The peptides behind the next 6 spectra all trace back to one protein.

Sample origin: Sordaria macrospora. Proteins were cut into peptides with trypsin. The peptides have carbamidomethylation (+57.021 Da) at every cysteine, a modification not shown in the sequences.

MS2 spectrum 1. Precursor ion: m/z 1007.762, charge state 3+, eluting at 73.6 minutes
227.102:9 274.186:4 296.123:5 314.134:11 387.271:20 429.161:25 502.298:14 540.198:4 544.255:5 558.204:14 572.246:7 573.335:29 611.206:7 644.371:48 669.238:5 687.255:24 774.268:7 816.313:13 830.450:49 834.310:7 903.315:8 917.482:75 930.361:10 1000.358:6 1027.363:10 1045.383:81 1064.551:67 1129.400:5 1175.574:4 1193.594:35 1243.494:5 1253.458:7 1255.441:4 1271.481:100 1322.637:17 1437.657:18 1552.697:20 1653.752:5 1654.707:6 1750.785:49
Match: AAEYHDENDPEPTDDEEFSWAADLVR (99%)
Explained peaks: b11 (1271.481) | b9 (1045.383) | y8 (917.482) | y9 (1064.551) | y15 (1750.785) | y7 (830.450) | y6 (644.371) | y10 (1193.594) | y5 (573.335) | internal-PTDD (429.161) | y3 (387.271) | y13 (1552.697) | y12 (1437.657) | y11 (1322.637) | y4 (502.298) | internal-PTDDE (558.204) | b7 (816.313) | internal-PTD (314.134) | b8 (930.361) | internal-PE (227.102) | b11-H2O (1253.458) | b5 (572.246) | y14 (1653.752) | a5 (544.255) | internal-PTD-H2O (296.123) | y10-H2O (1175.574) | y2 (274.186)

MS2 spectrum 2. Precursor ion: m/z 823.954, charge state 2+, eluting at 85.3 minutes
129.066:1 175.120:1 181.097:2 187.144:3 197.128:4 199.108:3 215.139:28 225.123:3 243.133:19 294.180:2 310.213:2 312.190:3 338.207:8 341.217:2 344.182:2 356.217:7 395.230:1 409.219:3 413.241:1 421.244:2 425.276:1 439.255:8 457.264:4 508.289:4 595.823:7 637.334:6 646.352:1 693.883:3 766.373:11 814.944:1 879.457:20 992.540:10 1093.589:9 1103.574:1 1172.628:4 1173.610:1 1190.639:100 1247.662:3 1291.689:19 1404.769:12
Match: EILTPTIIEEVSFR (99%)
Explained peaks: y10 (1190.639) | a2 (215.139) | y7 (879.457) | b2 (243.133) | y11 (1291.689) | y12 (1404.769) | y6 (766.373) | y8 (992.540) | y9 (1093.589) | b3-H2O (338.207) | b4-H2O (439.255) | b3 (356.217) | y10++ (595.823) | y5 (637.334) | b4 (457.264) | y4 (508.289) | y10-H2O (1172.628) | b2-H2O (225.123) | internal-LTP (312.190) | internal-TP (199.108) | y3 (409.219) | y12-H2O++ (693.883) | internal-LTP-H2O (294.180) | internal-TP-H2O (181.097) | y11++ (646.352) | y10-NH3 (1173.610) | y1 (175.120) | internal-LTPT (413.241) | internal-ILTP (425.276) | parent-H2O++ (814.944)

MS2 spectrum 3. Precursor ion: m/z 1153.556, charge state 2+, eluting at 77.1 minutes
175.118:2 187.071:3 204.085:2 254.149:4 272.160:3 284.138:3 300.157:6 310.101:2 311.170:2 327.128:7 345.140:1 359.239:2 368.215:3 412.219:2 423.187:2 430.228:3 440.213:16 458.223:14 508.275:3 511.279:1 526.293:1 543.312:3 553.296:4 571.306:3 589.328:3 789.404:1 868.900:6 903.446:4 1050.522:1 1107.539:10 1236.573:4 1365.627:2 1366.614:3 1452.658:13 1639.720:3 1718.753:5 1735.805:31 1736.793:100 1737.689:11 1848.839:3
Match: GELSAIPWSEEGFNAETEAIR (99%)
Explained peaks: y15 (1735.805) | b5-H2O (440.213) | b5 (458.223) | y13 (1452.658) | y10 (1107.539) | b3 (300.157) | y15-NH3 (1718.753) | b6-H2O (553.296) | y11 (1236.573) | y8 (903.446) | a6 (543.312) | b6 (571.306) | internal-PW (284.138) | y5 (589.328) | a5 (430.228) | a3 (272.160) | b2 (187.071) | y1 (175.118) | y12 (1365.627) | y3 (359.239) | y7 (789.404) | y9 (1050.522)

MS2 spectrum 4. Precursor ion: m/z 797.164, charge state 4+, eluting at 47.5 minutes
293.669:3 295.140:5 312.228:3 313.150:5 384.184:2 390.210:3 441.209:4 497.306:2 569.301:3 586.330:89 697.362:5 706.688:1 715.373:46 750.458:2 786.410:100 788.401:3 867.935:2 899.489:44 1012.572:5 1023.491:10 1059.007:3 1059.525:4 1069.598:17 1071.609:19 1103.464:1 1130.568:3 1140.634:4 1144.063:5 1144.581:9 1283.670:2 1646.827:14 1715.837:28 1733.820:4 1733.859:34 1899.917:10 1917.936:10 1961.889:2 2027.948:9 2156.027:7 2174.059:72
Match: VIVANPRPSHPDYEASPSQAGLLAEPVNTR (99%)
Explained peaks: y7 (786.410) | y5 (586.330) | b21 (2174.059) | y6 (715.373) | y8 (899.489) | b16 (1733.859) | b16-H2O (1715.837) | b10 (1071.609) | y10 (1069.598) | b15 (1646.827) | b19++ (1023.491) | b18-H2O (1899.917) | b18 (1917.936) | b21-H2O (2156.027) | internal-PSQ-H2O (295.140) | b22++ (1144.063) | y9 (1012.572) | y6-H2O (697.362) | internal-PSQ (313.150) | y11 (1140.634) | internal-PSQAG (441.209) | b3 (312.228) | b20++ (1059.007) | b14++ (788.401) | y5++ (293.669) | y3 (390.210) | y5-NH3 (569.301) | internal-PSQA (384.184) | b12 (1283.670) | b5 (497.306) | b7 (750.458)

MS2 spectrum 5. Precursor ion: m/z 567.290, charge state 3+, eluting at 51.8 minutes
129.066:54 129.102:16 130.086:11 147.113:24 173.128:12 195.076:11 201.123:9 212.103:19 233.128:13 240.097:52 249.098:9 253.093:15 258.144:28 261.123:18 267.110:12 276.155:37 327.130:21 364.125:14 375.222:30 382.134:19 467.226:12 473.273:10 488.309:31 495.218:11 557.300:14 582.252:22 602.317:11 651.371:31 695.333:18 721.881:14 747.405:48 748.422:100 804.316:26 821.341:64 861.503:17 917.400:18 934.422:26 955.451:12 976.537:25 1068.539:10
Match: EQSLEHDLPYLVEK (99%)
Explained peaks: y6 (748.422) | b7-H2O (821.341) | b2-H2O (240.097) | y2 (276.155) | y5 (651.371) | y4 (488.309) | y3 (375.222) | y2-H2O (258.144) | b8-H2O (934.422) | y8 (976.537) | y1 (147.113) | b3-H2O (327.130) | internal-EHD (382.134) | internal-PY (261.123) | y7 (861.503) | y1-H2O (129.102) | internal-HD (253.093) | internal-EHD-H2O (364.125) | y9++ (557.300) | y12++ (721.881) | internal-PY-CO (233.128) | internal-SL-CO (173.128) | internal-EH (267.110) | internal-SLEH (467.226) | internal-PYLVE (602.317) | y1-NH3 (130.086) | internal-LEHD (495.218) | internal-PYLV (473.273) | internal-SL (201.123) | internal-EH-H2O (249.098)

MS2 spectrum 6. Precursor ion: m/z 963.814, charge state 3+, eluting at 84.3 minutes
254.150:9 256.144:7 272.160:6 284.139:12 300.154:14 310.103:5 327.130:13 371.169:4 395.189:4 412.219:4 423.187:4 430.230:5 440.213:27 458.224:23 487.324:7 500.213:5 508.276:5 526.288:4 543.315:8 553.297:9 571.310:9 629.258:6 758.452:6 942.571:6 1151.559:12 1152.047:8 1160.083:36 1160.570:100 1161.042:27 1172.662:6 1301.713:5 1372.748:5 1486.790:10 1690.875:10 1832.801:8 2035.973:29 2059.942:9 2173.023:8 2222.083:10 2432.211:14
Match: GELSAIPWSEEGFNAETEAIRDNLIK (99%)
Explained peaks: y18 (2035.973) | b5-H2O (440.213) | b5 (458.224) | y21 (2432.211) | b3 (300.154) | internal-PW (284.139) | y20-NH3++ (1151.559) | y13 (1486.790) | y15 (1690.875) | y19 (2222.083) | b6-H2O (553.297) | b6 (571.310) | a6 (543.315) | y4 (487.324) | internal-PW-CO (256.144) | y10 (1172.662) | internal-PWSEE (629.258) | a3 (272.160) | y8 (942.571) | y6 (758.452) | a5 (430.230) | y11 (1301.713) | y12 (1372.748) | internal-PWSE (500.213) | internal-PWS (371.169)

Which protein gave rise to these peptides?
MTHFR SAM-binding regulatory domain-containing protein (SMACR_06582, A0A8S8ZTK8).

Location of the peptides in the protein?
AAEYHDENDPEPTDDEEFSWAADLVR (208-233), EQSLEHDLPYLVEK (262-275), VIVANPRPSHPDYEASPSQAGLLAEPVNTR (454-483), GELSAIPWSEEGFNAETEAIR (558-578), GELSAIPWSEEGFNAETEAIRDNLIK (558-583), EILTPTIIEEVSFR (703-716).

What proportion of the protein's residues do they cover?
The covered part amounts to 110 of 772 residues (14%).